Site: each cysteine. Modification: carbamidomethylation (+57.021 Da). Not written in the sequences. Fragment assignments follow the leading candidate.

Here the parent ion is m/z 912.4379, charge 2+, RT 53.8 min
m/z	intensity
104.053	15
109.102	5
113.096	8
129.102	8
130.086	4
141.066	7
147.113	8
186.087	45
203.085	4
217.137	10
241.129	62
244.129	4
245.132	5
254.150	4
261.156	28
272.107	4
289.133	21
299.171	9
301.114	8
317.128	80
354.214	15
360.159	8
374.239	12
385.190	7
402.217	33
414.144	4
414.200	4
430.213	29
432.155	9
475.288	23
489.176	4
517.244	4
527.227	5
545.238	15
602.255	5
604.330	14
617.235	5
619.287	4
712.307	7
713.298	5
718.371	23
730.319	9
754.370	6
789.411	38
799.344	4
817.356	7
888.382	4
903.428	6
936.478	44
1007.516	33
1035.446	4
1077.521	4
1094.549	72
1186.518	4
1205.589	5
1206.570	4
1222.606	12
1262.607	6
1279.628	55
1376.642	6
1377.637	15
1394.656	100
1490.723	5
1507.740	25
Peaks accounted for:
147.113: y1
261.156: y2
374.239: y3
475.288: y4
604.330: y5
718.371: y6
789.411: y7
936.478: y8
1007.516: y9
1094.549: y10
1222.606: y11
1279.628: y12
1394.656: y13
1507.740: y14
754.370: y14(2+)
186.087: b3
317.128: b4
430.213: b5
545.238: b6
602.255: b7
730.319: b8
817.356: b9
888.382: b10
129.102: y1-H2O
130.086: y1-NH3
244.129: y2-NH3
1077.521: y10-NH3
1205.589: y11-NH3
1262.607: y12-NH3
1376.642: y13-H2O
1377.637: y13-NH3
1490.723: y14-NH3
527.227: b6-H2O
712.307: b8-H2O
713.298: b8-NH3
799.344: b9-H2O
289.133: a4
402.217: a5
517.244: a6
903.428: parent-H2O(2+)
203.085: internal-AM
217.137: internal-MI-CO
245.132: internal-MI
301.114: internal-DGQ
360.159: internal-MID
414.200: internal-IDGQ
104.053: imm(M)
Interpretation: GGAMIDGQSAFANETLNK (very strong)
Monoisotopic mass: 1822.8520 Da; Precursor mass error: +5.1 ppm; Share of listed intensity explained: 85%; Bond coverage: 15 of 17; Organism: Homo sapiens; Residues the ladder does not order: G1-A3

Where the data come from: The sample analysed here came from Homo sapiens. Recorded for this sample: strain: Jurkat; extract: K-GG peptide immunoprecipitation; method: SILAC triple labelling (light/medium/heavy), basic reversed-phase fractionation; fraction: basic reversed-phase fraction 4. Which fragmentation method? HCD.